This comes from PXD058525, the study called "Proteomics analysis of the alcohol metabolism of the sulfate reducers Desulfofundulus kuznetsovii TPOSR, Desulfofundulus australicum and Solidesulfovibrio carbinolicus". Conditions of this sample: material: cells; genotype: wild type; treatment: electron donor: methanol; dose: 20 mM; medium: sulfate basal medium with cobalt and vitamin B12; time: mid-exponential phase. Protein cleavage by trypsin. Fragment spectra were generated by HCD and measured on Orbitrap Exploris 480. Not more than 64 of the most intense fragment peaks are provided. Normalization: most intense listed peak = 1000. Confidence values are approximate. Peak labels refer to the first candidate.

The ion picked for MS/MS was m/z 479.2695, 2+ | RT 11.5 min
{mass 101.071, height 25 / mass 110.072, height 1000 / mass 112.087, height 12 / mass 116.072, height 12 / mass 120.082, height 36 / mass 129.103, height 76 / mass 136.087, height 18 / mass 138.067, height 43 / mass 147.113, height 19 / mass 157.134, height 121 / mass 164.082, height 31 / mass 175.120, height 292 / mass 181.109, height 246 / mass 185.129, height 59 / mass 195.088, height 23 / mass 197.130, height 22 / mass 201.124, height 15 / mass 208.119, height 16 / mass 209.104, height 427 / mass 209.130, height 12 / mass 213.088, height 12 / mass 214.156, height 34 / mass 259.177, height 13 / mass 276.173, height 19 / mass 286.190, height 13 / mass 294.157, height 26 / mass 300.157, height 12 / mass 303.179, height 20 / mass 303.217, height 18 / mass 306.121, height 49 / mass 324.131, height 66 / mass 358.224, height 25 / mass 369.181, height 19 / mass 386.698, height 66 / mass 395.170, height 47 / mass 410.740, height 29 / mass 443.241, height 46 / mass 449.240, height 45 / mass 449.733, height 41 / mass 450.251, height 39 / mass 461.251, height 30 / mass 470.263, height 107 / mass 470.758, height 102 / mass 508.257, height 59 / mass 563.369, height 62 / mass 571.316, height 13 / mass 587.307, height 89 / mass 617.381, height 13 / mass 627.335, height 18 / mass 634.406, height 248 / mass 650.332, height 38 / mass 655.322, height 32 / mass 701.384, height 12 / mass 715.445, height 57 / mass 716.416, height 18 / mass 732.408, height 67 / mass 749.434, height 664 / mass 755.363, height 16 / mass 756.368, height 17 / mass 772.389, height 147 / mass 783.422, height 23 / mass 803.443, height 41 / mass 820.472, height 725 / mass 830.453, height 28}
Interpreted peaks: 175.120 (y1), 303.217 (y2), 563.369 (y4), 634.406 (y5), 749.434 (y6), 820.472 (y7), 410.740 (y7++), 209.104 (b2), 324.131 (b3), 395.170 (b4), 508.257 (b5), 655.322 (b6), 783.422 (b7), 286.190 (y2-NH3), 617.381 (y5-NH3), 732.408 (y6-NH3), 803.443 (y7-NH3), 306.121 (b3-H2O), 181.109 (a2), 470.263 (p-H2O++), 470.758 (p-NH3++), 157.134 (int AL-CO), 185.129 (int AL), 276.173 (int FK), 300.157 (int DAL), 110.072 (H immonium), 112.087 (R-NH3 immonium), 120.082 (F immonium)
Sequences that fit: {"HADALFKR": "secure, 99%"}
Modifications: none
Chemical formula: C43H68N14O11
Calculated mass: 956.5192 Da
Share of listed intensity explained: 80%
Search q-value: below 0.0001
Source protein: Tol-pal system protein YbgF (ygbF, A0A4P6HKG7)
Position in protein: 276-283
Order not shown by the fragments: none